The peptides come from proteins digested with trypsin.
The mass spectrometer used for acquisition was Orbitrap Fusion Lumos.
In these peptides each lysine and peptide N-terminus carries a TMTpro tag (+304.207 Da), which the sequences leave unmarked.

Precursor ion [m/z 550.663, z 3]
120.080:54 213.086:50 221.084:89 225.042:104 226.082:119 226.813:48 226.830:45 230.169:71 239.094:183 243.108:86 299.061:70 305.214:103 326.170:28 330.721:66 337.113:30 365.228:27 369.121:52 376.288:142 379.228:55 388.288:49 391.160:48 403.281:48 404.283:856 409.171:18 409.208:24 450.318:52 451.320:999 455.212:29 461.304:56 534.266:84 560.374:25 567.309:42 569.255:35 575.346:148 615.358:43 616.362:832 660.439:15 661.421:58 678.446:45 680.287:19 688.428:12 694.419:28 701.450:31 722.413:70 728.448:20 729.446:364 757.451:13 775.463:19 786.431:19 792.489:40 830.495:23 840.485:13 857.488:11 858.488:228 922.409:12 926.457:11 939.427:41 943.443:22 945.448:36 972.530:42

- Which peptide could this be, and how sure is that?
  1) VPDLENQVK (confidence 99%)

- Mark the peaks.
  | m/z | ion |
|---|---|
| 451.320 | y1 |
| 678.446 | y3 |
| 792.489 | y4 |
| 404.283 | b1 |
| 616.362 | b3 |
| 729.446 | b4 |
| 858.488 | b5 |
| 972.530 | b6 |
| 660.439 | y3-H2O |
| 661.421 | y3-NH3 |
| 775.463 | y4-NH3 |
| 840.485 | b5-H2O |
| 376.288 | a1 |
| 701.450 | a4 |
| 830.495 | a5 |
| 213.086 | int(PD) |
| 243.108 | int(NQ) |
| 326.170 | int(PDL) |
| 455.212 | int(PDLE) |
| 569.255 | int(PDLEN) |
| 305.214 | tag ion |

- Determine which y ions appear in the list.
  y1, y3 and y4.